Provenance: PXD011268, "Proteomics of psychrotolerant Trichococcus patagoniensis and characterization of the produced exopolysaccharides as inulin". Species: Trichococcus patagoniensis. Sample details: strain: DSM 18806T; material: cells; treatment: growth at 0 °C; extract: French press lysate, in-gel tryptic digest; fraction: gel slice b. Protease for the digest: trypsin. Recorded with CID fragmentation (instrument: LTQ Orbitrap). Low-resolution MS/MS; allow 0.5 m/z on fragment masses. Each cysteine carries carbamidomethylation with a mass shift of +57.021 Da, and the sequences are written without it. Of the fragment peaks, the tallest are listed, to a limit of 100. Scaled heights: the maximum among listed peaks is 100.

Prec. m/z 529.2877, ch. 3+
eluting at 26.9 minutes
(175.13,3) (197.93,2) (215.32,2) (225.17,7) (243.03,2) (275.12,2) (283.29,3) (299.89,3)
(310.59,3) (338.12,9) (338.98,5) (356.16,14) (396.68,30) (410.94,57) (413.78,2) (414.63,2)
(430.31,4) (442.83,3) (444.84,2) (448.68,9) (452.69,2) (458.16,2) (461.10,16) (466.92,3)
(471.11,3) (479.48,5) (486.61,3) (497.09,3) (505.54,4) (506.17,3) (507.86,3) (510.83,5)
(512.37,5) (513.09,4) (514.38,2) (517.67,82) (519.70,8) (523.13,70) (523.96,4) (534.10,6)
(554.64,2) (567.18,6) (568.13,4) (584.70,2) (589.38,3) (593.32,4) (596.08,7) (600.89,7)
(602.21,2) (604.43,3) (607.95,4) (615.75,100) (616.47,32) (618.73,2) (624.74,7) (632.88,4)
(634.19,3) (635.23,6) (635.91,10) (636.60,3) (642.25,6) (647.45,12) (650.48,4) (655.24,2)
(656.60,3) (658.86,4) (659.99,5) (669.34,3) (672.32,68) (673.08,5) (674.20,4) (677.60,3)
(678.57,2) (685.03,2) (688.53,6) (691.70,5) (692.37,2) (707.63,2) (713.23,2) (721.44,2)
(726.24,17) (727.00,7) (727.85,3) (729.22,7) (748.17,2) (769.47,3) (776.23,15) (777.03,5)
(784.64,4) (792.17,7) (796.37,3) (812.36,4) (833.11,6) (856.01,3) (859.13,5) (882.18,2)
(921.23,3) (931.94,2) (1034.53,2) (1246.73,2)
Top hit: QNLPVLEGTKEMAR
ID confidence: secure
Calculated monoisotopic mass: 1584.8294 Da
Mass error: +7.5 ppm
Matched intensity: 56%
Backbone bonds with an ion: 8 of 13
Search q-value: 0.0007
Measured neutral mass: 1584.841 Da
Stretches of unproven order: Q1-N2, P4-V5, G8-T9, E11-A13
Assigned peaks: 175.13 y1 | 506.17 y4 | 634.19 y5 | 396.68 y7²⁺ | 461.10 y8²⁺ | 1034.53 y9 | 517.67 y9²⁺ | 615.75 y11²⁺ | 410.94 y11³⁺ | 672.32 y12²⁺ | 448.68 y12³⁺ | 356.16 b3 | 338.12 b3-H2O | 647.45 b6-H2O | 523.13 precursor-H2O³⁺